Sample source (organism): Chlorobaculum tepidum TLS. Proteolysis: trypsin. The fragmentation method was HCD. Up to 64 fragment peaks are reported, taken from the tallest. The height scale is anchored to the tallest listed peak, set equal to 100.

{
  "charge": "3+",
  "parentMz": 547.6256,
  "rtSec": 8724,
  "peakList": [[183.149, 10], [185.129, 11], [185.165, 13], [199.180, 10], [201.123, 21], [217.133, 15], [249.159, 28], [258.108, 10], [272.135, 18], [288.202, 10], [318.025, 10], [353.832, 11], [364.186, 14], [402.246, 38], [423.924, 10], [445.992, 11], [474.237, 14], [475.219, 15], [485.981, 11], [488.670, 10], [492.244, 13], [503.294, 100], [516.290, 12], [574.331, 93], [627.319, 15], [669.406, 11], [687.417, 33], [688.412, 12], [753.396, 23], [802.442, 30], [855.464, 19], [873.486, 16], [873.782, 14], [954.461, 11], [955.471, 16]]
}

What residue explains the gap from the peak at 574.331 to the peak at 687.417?
Between the peaks lies a gap of 113.086, matching leucine or isoleucine (L/I), for which the residue mass is 113.084.

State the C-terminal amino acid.
Arginine, R.

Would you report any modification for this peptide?
No reportable modification.

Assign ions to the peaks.
mz,ion
503.294,y4
574.331,y5
402.246,y3
687.417,y6
802.442,y7
249.159,a2
855.464,y8-18
272.135,y2-17
873.486,y8
475.219,b4-17
474.237,b4-18
364.186,int. SYL
492.244,b4
185.129,int. LA
954.461,b8
669.406,y6-18

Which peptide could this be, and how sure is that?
{"LYQSYLADLATLNR": "99%"}

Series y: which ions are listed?
y3, y4, y5, y6, y7 and y8.

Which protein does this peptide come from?
Carboxyl-terminal protease (prc, Q8KDJ6), residues 580 to 593.